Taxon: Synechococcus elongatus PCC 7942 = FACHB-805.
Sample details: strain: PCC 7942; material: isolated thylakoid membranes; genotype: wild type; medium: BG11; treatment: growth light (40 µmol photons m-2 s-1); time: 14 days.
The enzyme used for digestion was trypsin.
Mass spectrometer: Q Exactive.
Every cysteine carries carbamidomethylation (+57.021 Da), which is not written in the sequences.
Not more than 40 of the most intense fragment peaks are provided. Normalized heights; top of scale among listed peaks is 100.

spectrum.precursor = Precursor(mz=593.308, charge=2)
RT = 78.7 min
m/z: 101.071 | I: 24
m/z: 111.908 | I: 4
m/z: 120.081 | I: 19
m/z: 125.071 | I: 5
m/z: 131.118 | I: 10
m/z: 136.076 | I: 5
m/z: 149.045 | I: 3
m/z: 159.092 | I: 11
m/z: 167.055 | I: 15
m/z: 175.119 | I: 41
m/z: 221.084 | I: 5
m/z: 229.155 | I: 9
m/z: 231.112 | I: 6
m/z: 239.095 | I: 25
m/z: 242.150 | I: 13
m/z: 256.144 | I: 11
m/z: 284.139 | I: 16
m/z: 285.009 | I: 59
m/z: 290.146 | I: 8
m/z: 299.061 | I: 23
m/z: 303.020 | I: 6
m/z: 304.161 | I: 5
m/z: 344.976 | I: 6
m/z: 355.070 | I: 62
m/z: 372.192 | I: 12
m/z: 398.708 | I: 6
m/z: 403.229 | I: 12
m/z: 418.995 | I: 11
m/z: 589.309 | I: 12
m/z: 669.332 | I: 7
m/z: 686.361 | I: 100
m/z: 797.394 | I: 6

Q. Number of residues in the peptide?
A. It contains 9 residues.

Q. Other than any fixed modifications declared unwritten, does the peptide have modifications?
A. Yes, it bears cyclisation to pyroglutamate on the N-terminus.

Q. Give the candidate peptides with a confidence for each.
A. (pyro)-QFLQPWLDR (near certain)

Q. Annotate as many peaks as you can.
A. 101.071 immonium Q, 120.081 immonium F, 159.092 immonium W, 175.119 y1, 231.112 a2, 242.150 internal LQ, 256.144 internal PW-CO, 284.139 internal PW, 290.146 y2, 372.192 b3, 398.708 y6-H2O 2+, 403.229 y3, 589.309 y4, 669.332 y5-NH3, 686.361 y5, 797.394 y6-NH3

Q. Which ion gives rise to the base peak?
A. What appears at m/z 686.361 is y5, namely the last 5 residues (PWLDR), charge 1+.

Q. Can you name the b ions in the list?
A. b3.

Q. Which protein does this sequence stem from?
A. CO2 hydration protein (chpX, Q8VPV3), residues 358 to 366.

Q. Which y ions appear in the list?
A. y1, y2, y3, y4 and y5.